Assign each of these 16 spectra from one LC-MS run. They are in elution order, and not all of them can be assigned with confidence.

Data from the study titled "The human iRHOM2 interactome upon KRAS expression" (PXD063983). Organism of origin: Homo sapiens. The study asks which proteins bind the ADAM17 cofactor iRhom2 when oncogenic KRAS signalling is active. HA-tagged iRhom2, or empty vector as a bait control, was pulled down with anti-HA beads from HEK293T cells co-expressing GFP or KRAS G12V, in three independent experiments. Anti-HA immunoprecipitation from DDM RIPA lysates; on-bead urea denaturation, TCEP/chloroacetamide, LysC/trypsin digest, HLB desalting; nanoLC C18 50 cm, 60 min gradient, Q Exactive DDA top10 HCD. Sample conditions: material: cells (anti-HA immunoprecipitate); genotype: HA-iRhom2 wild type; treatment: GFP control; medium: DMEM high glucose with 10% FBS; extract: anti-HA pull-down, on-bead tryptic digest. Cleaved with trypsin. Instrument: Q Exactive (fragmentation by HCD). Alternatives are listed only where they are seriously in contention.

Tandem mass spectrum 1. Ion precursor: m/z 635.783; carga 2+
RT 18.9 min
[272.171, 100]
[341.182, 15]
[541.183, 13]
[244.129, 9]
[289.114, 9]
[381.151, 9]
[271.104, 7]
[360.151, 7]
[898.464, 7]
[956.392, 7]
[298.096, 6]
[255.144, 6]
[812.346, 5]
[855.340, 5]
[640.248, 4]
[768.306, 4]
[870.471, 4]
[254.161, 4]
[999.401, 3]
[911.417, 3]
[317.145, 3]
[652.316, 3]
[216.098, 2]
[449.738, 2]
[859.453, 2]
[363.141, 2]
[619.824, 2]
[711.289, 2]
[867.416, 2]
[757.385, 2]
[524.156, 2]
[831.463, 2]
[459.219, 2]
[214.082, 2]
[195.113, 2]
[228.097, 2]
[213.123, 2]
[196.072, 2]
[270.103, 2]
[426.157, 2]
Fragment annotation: y2 +PR 272.171, y5 +HQD 652.316, y6 +C[Carbamidomethyl] 812.346, y7 +V 911.417, b3 +[Carbamyl]-TSG 289.114, b4 +A 360.151, b5 +V 459.219, b9 999.401, y2-H2O 254.161, y2-NH3 255.144, b2-H2O 214.082, b3-H2O 271.104, int. SGA 216.098, int. C[Carbamidomethyl]H-CO 270.103, int. C[Carbamidomethyl]H 298.096, int. HQD 381.151, int. C[Carbamidomethyl]HQ 426.157, int. C[Carbamidomethyl]HQD 541.183
Candidate peptides:
* [Carbamyl]-TSGAVC[Carbamidomethyl]HQDPR, probability 0.85

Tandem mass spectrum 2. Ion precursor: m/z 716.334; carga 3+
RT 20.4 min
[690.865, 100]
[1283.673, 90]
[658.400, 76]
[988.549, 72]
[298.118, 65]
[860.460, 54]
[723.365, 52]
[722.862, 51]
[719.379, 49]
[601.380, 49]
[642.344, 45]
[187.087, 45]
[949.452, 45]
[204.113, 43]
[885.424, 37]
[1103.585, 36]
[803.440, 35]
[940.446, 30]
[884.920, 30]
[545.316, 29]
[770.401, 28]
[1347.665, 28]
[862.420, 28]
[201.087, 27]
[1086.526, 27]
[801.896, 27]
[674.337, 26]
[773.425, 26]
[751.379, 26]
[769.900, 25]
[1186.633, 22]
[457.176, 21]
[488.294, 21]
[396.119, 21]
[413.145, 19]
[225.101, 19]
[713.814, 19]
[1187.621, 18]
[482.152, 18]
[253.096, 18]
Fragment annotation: y3 +QK[Carbamidomethyl]R 488.294, y4 +G 545.316, y5 +L 658.400, y6 +D 773.425, y7 +S 860.460, y8 +K 988.549, y9 +D 1103.585, y11 +PM[Oxidation] 1347.665, y11^2 674.337, y12^2 +P 722.862, y13^2 +G 751.379, y14^2 +T 801.896, y11-CH4SO 1283.673, y12-CH4SO^2 690.865, y13-CH4SO^2 719.379, y14-CH4SO^2 769.900, b2-NH3 298.118, b3-NH3 413.145, int. PPM[Oxidation]D 457.176, y12^2+i 723.365, y14-CH4SO^2+i 770.401
Candidate peptides:
* WQDDTGPPM[Oxidation]DKSDLGQK[Carbamidomethyl]R, probability 0.65

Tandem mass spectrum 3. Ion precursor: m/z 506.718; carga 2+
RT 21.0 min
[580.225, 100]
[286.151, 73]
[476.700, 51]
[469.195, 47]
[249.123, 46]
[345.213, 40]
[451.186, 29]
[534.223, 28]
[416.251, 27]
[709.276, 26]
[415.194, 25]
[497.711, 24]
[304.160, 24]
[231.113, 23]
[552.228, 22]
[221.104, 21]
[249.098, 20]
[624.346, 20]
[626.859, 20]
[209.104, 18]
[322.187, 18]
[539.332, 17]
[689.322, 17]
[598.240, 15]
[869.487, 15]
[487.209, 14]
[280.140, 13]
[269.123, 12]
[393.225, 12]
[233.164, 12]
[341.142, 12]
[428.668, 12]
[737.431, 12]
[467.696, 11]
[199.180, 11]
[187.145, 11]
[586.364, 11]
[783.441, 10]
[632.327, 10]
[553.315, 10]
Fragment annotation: no assignments
Candidate peptides: unidentified

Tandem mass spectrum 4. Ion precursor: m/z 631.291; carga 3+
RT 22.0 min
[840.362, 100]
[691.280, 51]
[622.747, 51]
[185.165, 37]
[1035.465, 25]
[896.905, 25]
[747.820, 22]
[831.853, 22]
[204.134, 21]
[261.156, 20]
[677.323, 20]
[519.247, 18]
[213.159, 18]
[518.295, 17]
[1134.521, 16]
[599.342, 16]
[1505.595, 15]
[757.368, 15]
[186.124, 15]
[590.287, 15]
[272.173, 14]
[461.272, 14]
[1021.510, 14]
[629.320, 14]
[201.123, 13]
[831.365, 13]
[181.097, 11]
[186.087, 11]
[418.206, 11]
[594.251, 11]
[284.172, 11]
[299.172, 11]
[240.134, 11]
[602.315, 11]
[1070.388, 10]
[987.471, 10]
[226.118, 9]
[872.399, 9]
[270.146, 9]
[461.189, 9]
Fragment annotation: no assignments
Candidate peptides: no confident match

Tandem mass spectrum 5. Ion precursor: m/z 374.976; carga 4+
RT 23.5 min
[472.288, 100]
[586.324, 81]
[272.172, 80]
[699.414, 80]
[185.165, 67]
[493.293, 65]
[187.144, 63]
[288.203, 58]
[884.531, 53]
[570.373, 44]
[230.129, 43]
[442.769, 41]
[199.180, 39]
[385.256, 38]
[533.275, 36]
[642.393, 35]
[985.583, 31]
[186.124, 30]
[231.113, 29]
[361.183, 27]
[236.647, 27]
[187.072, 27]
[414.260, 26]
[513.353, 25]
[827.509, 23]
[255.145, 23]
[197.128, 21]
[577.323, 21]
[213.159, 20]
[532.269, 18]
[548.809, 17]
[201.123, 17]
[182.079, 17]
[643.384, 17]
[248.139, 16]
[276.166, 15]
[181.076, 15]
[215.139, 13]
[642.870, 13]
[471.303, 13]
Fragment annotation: y2 +PR 272.172, y3 +L 385.256, y4 +K[Carbamidomethyl] 570.373, y5 +E 699.414, y6 +K 827.509, y6^2 414.260, y7 +G 884.531, y7^2 442.769, y8 +T 985.583, y8^2 493.293, y10^2 +GE 586.324, y11^2 +L 642.870, b2 +VL 213.159, y2-NH3 255.145, y9-H2O^2 548.809, y10-H2O^2 577.323, a2 185.165, int. GK 186.124, int. GE 187.072
Candidate peptides:
* VLLGETGKEK[Carbamidomethyl]LPR, probability 0.45
* VLLGETGK[Carbamidomethyl]EKLPR, probability 0.25
* VLLGETGKE[Carbamidomethyl]KLPR, probability 0.05
Positional isomers that this scan does not fully resolve.

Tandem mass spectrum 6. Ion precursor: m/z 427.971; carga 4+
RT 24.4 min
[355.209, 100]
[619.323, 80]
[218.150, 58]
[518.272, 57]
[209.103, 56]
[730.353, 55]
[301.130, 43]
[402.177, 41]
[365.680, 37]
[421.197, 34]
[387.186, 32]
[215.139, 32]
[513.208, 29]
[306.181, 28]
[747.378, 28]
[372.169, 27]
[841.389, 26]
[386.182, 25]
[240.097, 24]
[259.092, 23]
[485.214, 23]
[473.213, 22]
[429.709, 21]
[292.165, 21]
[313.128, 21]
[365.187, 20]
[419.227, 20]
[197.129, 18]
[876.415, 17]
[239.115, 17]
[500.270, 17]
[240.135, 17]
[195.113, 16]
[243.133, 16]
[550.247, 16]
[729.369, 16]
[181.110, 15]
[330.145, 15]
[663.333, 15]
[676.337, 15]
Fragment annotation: y2 +AK 218.150, y3 +H 355.209, y4 +Y 518.272, y5 +T 619.323, y6 +Q 747.378, y7 +E 876.415, y6-H2O 729.369, y6-NH3 730.353, y6-H2O^2 365.187, y6-NH3^2 365.680, y7-H2O^2 429.709, a2 306.181, int. HA-CO 181.110, int. HA 209.103, int. EL-CO 215.139, int. EL 243.133, int. EE 259.092, int. YK 292.165, int. YH 301.130, int. YHA 372.169, int. KEE 387.186, int. TYH 402.177, int. TYHA 473.213, int. KEEL 500.270, int. YKEE 550.247
Candidate peptides:
* [Carbamidomethyl]-LYKEELEQTYHAK, probability 0.35
* LYK[Carbamidomethyl]EELEQTYHAK, probability 0.15
* LYKEELE[Carbamidomethyl]QTYHAK, probability 0.10
Positional isomers that this scan does not fully resolve.

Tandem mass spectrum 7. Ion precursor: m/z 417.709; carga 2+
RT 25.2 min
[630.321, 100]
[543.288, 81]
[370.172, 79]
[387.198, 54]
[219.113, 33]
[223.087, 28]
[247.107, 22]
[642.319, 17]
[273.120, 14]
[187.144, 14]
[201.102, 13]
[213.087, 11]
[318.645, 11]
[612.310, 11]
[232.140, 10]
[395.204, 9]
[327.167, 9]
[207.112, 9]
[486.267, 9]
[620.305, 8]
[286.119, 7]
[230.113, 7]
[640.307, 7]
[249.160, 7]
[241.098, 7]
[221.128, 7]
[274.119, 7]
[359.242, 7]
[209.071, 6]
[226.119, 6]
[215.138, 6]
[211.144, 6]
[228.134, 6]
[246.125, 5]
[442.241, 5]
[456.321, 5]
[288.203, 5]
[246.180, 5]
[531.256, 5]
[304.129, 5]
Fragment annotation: y3 +PDR 387.198, y4 +V 486.267, y5 +G 543.288, y6 +S 630.321, y2-NH3 273.120, y3-NH3 370.172, y6-H2O 612.310, b2-H2O 274.119, int. PD 213.087
Candidate peptides:
* [Carbamidomethyl]-FSGVPDR, probability 0.90

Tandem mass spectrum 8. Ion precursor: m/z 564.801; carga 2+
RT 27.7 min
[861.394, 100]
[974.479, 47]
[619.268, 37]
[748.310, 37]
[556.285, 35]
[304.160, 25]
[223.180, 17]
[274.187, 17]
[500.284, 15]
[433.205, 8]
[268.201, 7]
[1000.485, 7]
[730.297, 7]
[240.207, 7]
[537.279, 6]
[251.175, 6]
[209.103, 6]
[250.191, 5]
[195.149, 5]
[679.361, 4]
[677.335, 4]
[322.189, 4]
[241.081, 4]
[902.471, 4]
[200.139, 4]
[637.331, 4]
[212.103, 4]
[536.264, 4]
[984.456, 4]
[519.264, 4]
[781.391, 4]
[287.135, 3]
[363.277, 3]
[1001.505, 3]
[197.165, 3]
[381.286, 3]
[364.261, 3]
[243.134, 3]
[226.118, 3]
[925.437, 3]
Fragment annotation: y2 +ER 304.160, y3 +E 433.205, y5 +GE 619.268, y6 +E 748.310, y7 +L 861.394, y8 +L 974.479, b2 +[Delta:H(2)C(2)]-KL 268.201, b3 +L 381.286, y2-NH3 287.135, y6-H2O 730.297, b2-H2O 250.191, b2-NH3 251.175, b3-H2O 363.277, b3-NH3 364.261, b6-NH3 679.361, a2 240.207, p-NH3^2 556.285, int. LE 243.134
Candidate peptides:
* [Delta:H(2)C(2)]-KLLEGEEER, probability 0.90

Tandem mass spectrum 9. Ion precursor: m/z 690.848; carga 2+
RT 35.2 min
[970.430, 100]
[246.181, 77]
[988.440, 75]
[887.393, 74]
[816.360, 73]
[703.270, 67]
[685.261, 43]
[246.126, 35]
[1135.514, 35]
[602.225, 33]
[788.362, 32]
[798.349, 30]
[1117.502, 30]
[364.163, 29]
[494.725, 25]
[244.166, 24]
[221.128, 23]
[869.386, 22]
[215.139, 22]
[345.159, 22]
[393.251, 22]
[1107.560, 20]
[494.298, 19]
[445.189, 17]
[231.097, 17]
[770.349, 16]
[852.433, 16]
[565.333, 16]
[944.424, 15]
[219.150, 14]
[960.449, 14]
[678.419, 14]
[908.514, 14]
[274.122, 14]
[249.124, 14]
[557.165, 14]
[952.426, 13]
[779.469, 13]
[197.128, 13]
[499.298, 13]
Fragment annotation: y2 +VK 246.181, y3 +F 393.251, y4 +T 494.298, y5 +A 565.333, y6 +L 678.419, y7 +T 779.469, y8 +E 908.514, b5 602.225, b6 +T 703.270, b7 +L 816.360, b8 +A 887.393, b9 +T 988.440, b9^2 494.725, b10 +F 1135.514, b6-H2O 685.261, b7-H2O 798.349, b8-H2O 869.386, b9-H2O 970.430, b10-H2O 1117.502, a7 788.362, a9 960.449, int. TL-H2O 197.128, int. TL 215.139, int. TF-CO 221.128, int. ET 231.097, int. TF 249.124
Candidate peptides:
* KD[Dehydrated]C[Carbamidomethyl]SETLATFVK, probability 0.70
* KDC[Carbamidomethyl]S[Dehydrated]ETLATFVK, probability 0.20
Positional isomers that this scan does not fully resolve.

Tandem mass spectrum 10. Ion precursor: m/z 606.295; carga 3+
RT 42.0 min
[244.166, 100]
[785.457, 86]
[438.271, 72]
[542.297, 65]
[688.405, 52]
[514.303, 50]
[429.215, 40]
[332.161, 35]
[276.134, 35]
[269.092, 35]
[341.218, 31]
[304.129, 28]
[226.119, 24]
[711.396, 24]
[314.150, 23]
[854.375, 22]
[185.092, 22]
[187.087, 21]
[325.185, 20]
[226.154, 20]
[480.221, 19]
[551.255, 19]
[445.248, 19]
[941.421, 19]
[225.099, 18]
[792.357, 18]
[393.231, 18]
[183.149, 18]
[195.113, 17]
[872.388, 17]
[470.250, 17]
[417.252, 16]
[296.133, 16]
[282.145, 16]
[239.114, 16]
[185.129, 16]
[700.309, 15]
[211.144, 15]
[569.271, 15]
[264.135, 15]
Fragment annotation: y2 +PK 244.166, y6 688.405, y7 +P 785.457, y7^2 393.231, b6 700.309, b8 +TA 872.388, y2-H2O 226.154, b8-H2O 854.375, int. PPS-H2O 264.135, int. PPS 282.145, int. PSF-H2O 314.150, int. PSF 332.161, int. PPSF 429.215, int. PSFL 445.248, int. PPSFL 542.297
Candidate peptides:
* TW[Dioxidation]AAHTTAC[Carbamidomethyl]PPSFLPK, probability 0.35

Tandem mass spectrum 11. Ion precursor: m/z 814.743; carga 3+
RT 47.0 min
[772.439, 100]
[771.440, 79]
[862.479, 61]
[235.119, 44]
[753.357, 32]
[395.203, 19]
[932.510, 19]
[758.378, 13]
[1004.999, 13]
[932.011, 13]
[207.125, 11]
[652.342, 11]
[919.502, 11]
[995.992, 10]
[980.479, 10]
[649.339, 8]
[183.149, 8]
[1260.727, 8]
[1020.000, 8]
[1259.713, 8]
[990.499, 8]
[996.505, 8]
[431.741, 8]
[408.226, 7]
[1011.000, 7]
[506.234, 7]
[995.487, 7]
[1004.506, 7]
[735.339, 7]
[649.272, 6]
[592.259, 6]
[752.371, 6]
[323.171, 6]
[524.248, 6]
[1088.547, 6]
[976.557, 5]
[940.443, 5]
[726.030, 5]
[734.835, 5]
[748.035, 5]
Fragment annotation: y3 +YGR 395.203, y4 +E 524.248, y5 +K 652.342, y7 +PL 862.479, y7^2 431.741, y11 1259.713, b12^2 592.259, y4-H2O 506.234, y11+i 1260.727
Candidate peptides:
* GIPHSASPVSPDGVQIPLKEYGR and a calcium ion in place of two protons (+37.947 Da), position not fixed by the fragments, probability 0.40

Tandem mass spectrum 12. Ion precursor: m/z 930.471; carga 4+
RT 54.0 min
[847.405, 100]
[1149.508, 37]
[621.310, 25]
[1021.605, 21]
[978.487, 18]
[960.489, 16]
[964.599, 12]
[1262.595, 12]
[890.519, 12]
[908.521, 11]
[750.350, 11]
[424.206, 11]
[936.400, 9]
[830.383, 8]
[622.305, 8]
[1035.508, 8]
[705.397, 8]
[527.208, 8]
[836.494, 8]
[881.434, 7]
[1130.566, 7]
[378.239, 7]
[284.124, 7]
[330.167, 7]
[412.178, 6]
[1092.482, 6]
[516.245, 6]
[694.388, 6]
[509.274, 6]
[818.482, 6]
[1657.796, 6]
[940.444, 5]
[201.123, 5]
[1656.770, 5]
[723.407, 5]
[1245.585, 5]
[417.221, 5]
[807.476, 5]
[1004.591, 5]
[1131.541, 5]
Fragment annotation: y3 +QNR 417.221, y5 +GF 621.310, y6 +E 750.350, y7 +P 847.405, y7^2 424.206, y8 +L 960.489, b6 694.388, b7 +I 807.476, b8 +T 908.521, b9 +I 1021.605, y7-NH3 830.383, y10-CH4SO 1130.566, y11-CH4SO 1245.585, y15-CH4SO 1656.770, int. LS 201.123, int. PGE 284.124, int. PPNLS 509.274, int. PGEQD 527.208
Candidate peptides:
* [Carbamidomethyl]-KPPNLSITIPPPEKETQAPGEQDSM[Oxidation]LPEGFQNR, probability 0.20
* K[Carbamidomethyl]PPNLSITIPPPEKETQAPGEQDSM[Oxidation]LPEGFQNR, probability 0.10
* [Carbamidomethyl]-KPPNLSITIPPPEKETQAP[Oxidation]GEQDSMLPEGFQNR, probability 0.05
Positional isomers that this scan does not fully resolve.

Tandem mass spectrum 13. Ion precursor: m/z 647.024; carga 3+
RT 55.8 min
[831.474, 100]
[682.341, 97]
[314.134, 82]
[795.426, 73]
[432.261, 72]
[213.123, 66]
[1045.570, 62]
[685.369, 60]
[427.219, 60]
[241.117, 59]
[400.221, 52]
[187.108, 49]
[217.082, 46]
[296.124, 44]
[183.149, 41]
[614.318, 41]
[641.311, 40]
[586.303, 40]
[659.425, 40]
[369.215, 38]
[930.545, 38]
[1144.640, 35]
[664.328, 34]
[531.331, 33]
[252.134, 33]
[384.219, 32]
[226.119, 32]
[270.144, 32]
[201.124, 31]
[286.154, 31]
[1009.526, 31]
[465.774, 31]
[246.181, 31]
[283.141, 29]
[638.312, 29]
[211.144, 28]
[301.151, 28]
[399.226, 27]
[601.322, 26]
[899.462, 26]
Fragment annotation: y2 +VK 246.181, y3 +W 432.261, y4 +V 531.331, y5 +K 659.425, y7 +GD 831.474, y8 +V 930.545, y8^2 465.774, y9 +D 1045.570, y10 +V 1144.640, b2 +[Delta:H(2)C(2)]-VD 241.117, b3 +K 369.215, b6 +PSE 682.341, b7 +I 795.426, b9 +VD 1009.526, y12-NH3^2 685.369, b6-H2O 664.328, a2 213.123, int. SE 217.082, int. VW 286.154, int. PSE-H2O 296.124, int. GDK 301.151, int. PSE 314.134, int. VGDK 400.221, int. PSEI 427.219, int. PSEIVD 641.311
Candidate peptides:
* [Delta:H(2)C(2)]-VDKPSEIVDVGDKVWVK, probability 0.90

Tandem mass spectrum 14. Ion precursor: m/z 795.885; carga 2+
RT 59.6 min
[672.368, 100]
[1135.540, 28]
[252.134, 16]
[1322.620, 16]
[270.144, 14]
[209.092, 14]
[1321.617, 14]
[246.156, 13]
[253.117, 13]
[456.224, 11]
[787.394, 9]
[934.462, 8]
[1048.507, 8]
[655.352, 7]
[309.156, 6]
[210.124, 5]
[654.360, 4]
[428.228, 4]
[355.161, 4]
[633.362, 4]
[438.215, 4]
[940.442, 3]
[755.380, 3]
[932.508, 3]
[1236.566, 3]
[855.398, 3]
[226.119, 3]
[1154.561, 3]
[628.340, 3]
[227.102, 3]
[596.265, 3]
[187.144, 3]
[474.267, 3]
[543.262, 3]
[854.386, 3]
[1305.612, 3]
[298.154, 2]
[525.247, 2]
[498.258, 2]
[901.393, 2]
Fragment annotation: y4 474.267, y6 +PT 672.368, y7 +D 787.394, y8 +F 934.462, y9 +N 1048.507, y10 +S 1135.540, y11 +W 1321.617, b2 +[Delta:H(2)C(2)]-DK 270.144, b3 +W 456.224, b4 +S 543.262, y6-H2O 654.360, b2-H2O 252.134, b2-NH3 253.117, b3-H2O 438.215, b4-H2O 525.247, b7-H2O 901.393, a3 428.228, int. PTGLE 498.258, y11+i 1322.620
Candidate peptides:
* [Delta:H(2)C(2)]-DKWSNFDPTGLER, probability 0.80

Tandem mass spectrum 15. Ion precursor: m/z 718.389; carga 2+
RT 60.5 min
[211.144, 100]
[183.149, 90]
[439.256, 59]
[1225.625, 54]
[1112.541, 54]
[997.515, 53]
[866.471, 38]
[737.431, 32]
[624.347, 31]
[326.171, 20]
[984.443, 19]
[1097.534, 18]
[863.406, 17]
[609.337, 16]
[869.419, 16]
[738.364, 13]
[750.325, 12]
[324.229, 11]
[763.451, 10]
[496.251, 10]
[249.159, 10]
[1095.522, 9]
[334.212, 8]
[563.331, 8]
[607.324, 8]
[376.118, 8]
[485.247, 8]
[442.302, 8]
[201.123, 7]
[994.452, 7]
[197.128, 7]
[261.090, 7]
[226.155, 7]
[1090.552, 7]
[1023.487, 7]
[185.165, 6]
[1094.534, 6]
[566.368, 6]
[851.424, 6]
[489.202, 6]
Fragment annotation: y5 624.347, y6 +I 737.431, y7 +E 866.471, y8 +M 997.515, y9 +D 1112.541, y10 +L 1225.625, b2 +[Delta:H(2)C(2)]-LA 211.144, b3 +L 324.229, b4 +D 439.256, y5-NH3 607.324, y9-H2O 1094.534, y9-NH3 1095.522, a2 183.149, int. IS 201.123, int. ME 261.090, int. DME 376.118, int. LDME 489.202
Candidate peptides:
* [Delta:H(2)C(2)]-LALDMEISAYRK, probability 0.85

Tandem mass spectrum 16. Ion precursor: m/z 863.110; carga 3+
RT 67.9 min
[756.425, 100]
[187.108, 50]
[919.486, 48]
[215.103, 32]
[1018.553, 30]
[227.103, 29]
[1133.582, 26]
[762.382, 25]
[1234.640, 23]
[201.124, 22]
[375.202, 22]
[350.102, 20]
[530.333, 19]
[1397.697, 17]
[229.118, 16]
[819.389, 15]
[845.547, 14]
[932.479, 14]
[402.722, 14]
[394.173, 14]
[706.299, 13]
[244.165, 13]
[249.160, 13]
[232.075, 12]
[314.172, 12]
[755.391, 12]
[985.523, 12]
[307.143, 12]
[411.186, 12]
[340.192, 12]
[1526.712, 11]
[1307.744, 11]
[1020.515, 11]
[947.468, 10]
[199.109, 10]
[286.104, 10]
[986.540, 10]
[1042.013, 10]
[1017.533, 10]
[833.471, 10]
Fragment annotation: y4 530.333, y6 +PE 756.425, y7 +Y 919.486, y8 +V 1018.553, y9 +D 1133.582, y10 +T 1234.640, y11 +Y 1397.697, y12 +E 1526.712, b3 +SDM[Oxidation] 350.102, b6 +LKD 706.299, b7 +I 819.389, b8 +I 932.479, b3-CH4SO 286.104, b7-CH4SO 755.391, int. DV-CO 187.108, int. PE-CO 199.109, int. DI-CO 201.124, int. DV 215.103, int. PE 227.103, int. DI 229.118
Candidate peptides:
* SDM[Oxidation]LKDIIKEYTDVYPEIIER isolated at M+1, probability 0.99